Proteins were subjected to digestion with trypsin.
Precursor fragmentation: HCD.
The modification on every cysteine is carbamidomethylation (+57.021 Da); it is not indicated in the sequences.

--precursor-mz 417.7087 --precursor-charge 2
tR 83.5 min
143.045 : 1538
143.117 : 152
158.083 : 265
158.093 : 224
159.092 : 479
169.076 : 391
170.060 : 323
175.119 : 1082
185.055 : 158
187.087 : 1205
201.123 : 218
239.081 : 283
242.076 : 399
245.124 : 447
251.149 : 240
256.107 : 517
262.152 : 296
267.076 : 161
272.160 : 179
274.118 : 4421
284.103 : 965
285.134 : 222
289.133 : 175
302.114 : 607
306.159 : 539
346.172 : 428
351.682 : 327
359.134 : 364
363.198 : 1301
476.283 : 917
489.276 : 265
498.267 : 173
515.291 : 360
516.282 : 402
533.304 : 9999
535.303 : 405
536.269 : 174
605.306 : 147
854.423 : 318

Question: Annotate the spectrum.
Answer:
| m/z | ion |
|---|---|
| 175.119 | y1+ |
| 262.152 | y2+ |
| 363.198 | y3+ |
| 476.283 | y4+ |
| 533.304 | y5+ |
| 302.114 | b2+ |
| 359.134 | b3+ |
| 158.093 | y1-NH3+ |
| 245.124 | y2-NH3+ |
| 346.172 | y3-NH3+ |
| 515.291 | y5-H2O+ |
| 516.282 | y5-NH3+ |
| 351.682 | y6-NH3++ |
| 284.103 | b2-H2O+ |
| 274.118 | a2+ |
| 272.160 | int. GLT |
| 159.092 | W immonium |

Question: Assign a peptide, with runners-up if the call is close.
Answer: DWGLTSR
Estimated confidence: confident, 99%
Alternatives: none close

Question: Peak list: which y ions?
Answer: y1, y2, y3, y4 and y5.

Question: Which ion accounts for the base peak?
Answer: The peak at m/z 533.304 is the ion y5+, which here means the last 5 residues (GLTSR), charge 1+.

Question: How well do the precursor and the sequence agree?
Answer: Calculated m/z: 417.7089; error: -0.4 ppm.